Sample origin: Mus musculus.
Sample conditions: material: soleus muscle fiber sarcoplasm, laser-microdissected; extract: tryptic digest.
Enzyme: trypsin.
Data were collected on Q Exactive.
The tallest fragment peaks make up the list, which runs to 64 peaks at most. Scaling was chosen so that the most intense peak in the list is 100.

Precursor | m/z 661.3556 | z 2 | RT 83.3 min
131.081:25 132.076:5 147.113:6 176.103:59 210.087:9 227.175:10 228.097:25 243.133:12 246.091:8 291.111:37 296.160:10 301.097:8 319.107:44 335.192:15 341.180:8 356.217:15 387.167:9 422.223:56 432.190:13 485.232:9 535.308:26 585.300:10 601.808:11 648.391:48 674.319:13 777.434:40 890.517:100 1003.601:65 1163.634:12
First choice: [+57.0215]-TC[+57.0215]ILEILSSTK [fairly high]
Modifications: carbamidomethylation on the N-terminus and carbamidomethylation on C2
Chemical formula: C56H100N14O20S
Calculated monoisotopic mass: 1320.6959 Da
Intensity explained: 77%
Source protein: Titin (Ttn, A2ASS6)
Protein positions: 6928-6938
Order taken from the database: S9-T10
Interpreted peaks: 147.113: y(1)+, 335.192: y(3)+, 422.223: y(4)+, 535.308: y(5)+, 648.391: y(6)+, 777.434: y(7)+, 890.517: y(8)+, 1003.601: y(9)+, 1163.634: y(10)+, 319.107: b(2)+, 432.190: b(3)+, 674.319: b(5)+, 301.097: b(2)-H2O+, 131.081: a(1)+, 291.111: a(2)+, 227.175: internal-IL, 243.133: internal-LE, 356.217: internal-ILE